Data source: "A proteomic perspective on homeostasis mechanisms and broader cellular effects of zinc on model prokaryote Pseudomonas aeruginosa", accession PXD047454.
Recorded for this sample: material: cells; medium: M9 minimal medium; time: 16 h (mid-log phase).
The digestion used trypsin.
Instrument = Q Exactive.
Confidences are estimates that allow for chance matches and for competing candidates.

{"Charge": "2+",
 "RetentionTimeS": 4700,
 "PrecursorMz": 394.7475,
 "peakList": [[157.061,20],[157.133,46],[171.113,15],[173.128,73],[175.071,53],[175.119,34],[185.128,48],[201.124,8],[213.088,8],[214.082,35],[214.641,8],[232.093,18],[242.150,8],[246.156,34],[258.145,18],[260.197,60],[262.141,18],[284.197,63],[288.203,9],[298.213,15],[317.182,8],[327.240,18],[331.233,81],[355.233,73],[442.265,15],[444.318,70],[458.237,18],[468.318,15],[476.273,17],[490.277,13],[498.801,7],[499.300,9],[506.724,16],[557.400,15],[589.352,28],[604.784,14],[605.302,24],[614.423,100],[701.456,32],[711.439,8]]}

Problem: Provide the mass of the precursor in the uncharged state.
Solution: 787.480 Da, calculated as (m/z − 1.00728) × 2.

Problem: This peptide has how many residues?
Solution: Its length is 8 residues.

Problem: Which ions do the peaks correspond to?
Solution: [(260.197, "y2 +LK"), (331.233, "y3 +A"), (444.318, "y4 +I"), (557.400, "y5 +L"), (614.423, "y6 +G"), (701.456, "y7 +S"), (175.071, "b2 +SS"), (232.093, "b3 +G"), (157.061, "b2-H2O"), (214.082, "b3-H2O"), (157.133, "IA-CO internal"), (171.113, "GL internal"), (185.128, "IA internal"), (258.145, "SGL internal"), (284.197, "GLI internal"), (298.213, "LIA internal"), (355.233, "GLIA internal")]

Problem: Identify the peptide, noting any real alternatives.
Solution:
  SSGLIALK (confident)